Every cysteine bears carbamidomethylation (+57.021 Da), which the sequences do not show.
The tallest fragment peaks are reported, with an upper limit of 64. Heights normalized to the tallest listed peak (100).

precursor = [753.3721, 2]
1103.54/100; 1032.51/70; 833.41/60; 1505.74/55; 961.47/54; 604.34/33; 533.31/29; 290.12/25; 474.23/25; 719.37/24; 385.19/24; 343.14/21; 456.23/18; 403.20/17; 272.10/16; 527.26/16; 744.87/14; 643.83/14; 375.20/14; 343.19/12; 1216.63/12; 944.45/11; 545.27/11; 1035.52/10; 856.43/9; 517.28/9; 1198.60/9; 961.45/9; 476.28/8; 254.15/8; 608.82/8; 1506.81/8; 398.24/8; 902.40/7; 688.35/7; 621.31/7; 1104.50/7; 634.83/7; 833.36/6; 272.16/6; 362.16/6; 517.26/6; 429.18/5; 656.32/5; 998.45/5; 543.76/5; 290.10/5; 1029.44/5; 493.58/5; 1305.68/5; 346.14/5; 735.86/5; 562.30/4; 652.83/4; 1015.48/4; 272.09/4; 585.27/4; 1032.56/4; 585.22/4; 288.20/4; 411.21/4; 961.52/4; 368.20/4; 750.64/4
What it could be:
- MASIAAQNDAGSTLR	99%
PTMs: none; Formula: C60H104N20O23S; Monoisotopic mass: 1504.7304 Da; Precursor error: -0.5 ppm; Protein match: Type I protein secretion ATP-binding protein RsaD (rsaD, A0A0H3C5F7); Precursor neutral mass: 1504.730 Da; Termini: one end was not made by the enzyme
Explained peaks:
* 288.20 = y2
* 476.28 = y4
* 533.31 = y5
* 604.34 = y6
* 719.37 = y7
* 833.41 = y8
* 961.47 = y9
* 1032.51 = y10
* 1103.54 = y11
* 1216.63 = y12
* 608.82 = y12 2+
* 290.12 = b3
* 403.20 = b4
* 474.23 = b5
* 545.27 = b6
* 902.40 = b9
* 944.45 = y9-NH3
* 1015.48 = y10-NH3
* 543.76 = y11-NH3 2+
* 272.10 = b3-H2O
* 385.19 = b4-H2O
* 456.23 = b5-H2O
* 527.26 = b6-H2O
* 375.20 = a4
* 517.28 = a6
* 744.87 = p-NH3 2+
* 1505.74 = p
* 254.15 = internal-ASI-H2O
* 272.16 = internal-ASI
* 429.18 = internal-AQND

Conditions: The sample is from Caulobacter vibrioides NA1000. Enzyme: trypsin. The spectra were recorded on timsTOF Pro.